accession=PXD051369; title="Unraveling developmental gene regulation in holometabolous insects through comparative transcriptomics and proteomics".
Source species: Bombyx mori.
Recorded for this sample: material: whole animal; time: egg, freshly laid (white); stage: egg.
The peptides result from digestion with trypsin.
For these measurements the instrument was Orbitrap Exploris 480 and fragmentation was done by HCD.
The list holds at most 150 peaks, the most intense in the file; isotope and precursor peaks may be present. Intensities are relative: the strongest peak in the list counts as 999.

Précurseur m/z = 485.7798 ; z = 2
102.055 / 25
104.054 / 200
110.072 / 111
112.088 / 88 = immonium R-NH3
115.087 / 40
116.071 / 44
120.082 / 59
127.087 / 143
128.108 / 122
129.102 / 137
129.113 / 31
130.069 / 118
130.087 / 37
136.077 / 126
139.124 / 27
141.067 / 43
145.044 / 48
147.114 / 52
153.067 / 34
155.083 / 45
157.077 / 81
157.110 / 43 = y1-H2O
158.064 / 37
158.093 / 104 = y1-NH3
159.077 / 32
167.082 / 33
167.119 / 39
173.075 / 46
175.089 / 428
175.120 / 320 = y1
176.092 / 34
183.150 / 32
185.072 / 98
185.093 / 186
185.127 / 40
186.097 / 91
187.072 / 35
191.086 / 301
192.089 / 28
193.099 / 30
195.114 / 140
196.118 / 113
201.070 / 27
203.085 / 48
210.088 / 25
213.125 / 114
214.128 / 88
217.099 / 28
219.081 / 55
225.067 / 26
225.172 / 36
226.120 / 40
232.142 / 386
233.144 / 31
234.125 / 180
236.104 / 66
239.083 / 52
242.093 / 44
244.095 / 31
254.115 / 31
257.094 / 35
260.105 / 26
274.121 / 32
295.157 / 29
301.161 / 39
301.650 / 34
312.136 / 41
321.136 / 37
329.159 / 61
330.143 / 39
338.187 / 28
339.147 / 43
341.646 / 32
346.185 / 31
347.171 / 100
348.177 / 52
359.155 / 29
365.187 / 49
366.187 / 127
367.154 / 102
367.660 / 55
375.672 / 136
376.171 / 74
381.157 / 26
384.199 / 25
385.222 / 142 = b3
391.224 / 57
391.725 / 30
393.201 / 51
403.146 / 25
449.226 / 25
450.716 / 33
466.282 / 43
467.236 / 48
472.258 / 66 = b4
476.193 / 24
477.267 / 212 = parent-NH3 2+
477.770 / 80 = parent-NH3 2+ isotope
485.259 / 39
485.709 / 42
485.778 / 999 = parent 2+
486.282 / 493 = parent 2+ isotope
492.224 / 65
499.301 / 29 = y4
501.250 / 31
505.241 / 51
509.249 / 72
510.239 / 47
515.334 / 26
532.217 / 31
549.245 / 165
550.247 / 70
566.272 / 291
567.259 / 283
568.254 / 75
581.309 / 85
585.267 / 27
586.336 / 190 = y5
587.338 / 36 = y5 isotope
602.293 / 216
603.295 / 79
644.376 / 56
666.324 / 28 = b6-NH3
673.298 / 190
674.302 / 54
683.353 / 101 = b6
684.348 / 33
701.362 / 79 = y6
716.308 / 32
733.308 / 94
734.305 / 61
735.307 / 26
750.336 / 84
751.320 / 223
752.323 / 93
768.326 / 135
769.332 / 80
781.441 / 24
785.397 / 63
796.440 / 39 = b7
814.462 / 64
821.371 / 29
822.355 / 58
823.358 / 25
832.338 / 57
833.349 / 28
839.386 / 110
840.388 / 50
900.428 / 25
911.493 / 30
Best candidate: RIDSPNLR
Confidence: 0.90
Other possibilities: none
Elemental formula: C40H71N15O13
Precursor error: +9.7 ppm
Intensity explained: 24%
Bonds covered: 5 of 7
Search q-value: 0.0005
Observed mass: 969.545 Da
Probable second peptide in the scan: ADGFDKYR (2+, m/z 486.24): b2 187.072, b3 244.095, y2 338.187, y3 466.282, y4 581.309, y6 785.397, y7 900.428